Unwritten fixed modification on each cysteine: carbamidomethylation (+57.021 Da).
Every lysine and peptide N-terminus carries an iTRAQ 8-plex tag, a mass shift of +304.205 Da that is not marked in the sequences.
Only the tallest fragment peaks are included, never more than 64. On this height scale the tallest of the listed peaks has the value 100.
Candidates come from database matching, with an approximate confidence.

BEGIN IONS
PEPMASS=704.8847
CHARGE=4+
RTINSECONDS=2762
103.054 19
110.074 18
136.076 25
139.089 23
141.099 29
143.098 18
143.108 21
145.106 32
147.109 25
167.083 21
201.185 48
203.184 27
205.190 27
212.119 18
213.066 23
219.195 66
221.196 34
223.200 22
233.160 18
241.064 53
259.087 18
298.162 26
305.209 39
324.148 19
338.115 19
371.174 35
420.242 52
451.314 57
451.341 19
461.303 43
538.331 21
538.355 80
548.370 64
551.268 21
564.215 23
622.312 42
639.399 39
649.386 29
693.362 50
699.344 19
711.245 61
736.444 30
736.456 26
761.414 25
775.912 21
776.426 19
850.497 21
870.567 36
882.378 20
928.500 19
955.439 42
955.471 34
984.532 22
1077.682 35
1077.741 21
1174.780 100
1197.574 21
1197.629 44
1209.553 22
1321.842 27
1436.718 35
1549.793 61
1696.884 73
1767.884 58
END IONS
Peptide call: DMAAFNDRPIIFALSNPTSK
Certainty: good
Modifications: only the fixed ones
Elemental formula: C112[13C]14H202N32[15N]2O36S
Intensity explained: 17%
Protein's organism: Felis catus
Measured neutral mass: 2815.510 Da
Residues whose order the peaks leave open: M2-A3, F5-S15
Matched peaks:
420.242	b1
451.314	y1
538.355	y2
622.312	b3
639.399	y3
693.362	b4
736.456	y4
850.497	y5

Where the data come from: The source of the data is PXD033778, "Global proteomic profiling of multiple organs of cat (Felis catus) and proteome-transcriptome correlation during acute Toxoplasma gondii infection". The biological source of the sample is Felis catus. Conditions of this sample: time: 7 days post-infection. Enzyme: trypsin. Measurements were performed with TripleTOF 5600 as the instrument.